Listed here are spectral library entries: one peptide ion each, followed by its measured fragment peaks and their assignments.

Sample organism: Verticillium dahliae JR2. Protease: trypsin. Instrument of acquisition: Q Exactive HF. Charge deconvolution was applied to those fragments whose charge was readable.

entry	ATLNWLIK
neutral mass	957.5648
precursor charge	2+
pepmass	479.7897
#	m/z	abundance	label
1	70.066	126
2	72.082	51
3	74.061	241	Imm-T
4	74.218	36
5	74.487	31
6	83.061	68
7	84.045	49
8	84.082	176	Imm-K-NH3
9	86.097	1000	Imm-L/I
10	100.076	628
11	110.061	159
12	120.081	136
13	127.087	228
14	129.102	208	y1-H2O
15	130.086	256	y1-NH3
16	136.076	202
17	137.082	31
18	142.002	34
19	145.097	751	a2
20	147.113	456	y1
21	155.081	73	b2-H2O
22	159.078	45
23	159.091	245	Imm-W
24	173.092	416	b2
25	175.118	66
26	187.144	575	int TL-CO
27	197.129	151	int TL-H2O
28	215.139	70	int TL
29	228.135	201	int LN
30	260.197	369	y2
31	268.166	157	b3-H2O
32	272.176	50	int WL-CO
33	273.135	53	int NW-CO
34	300.169	133	int WL
35	301.131	308	int NW
36	329.180	56	int TLN
37	336.992	39
38	373.282	254	y3
39	414.213	840	int LNW
40	499.299	45
41	510.274	54
42	527.302	232
43	559.360	251	y4
44	576.254	38
45	656.375	42	y5-NH3
46	673.404	576	y5
47	712.542	42
48	786.486	565	y6
49	887.525	38
Assignment confidence: 0.99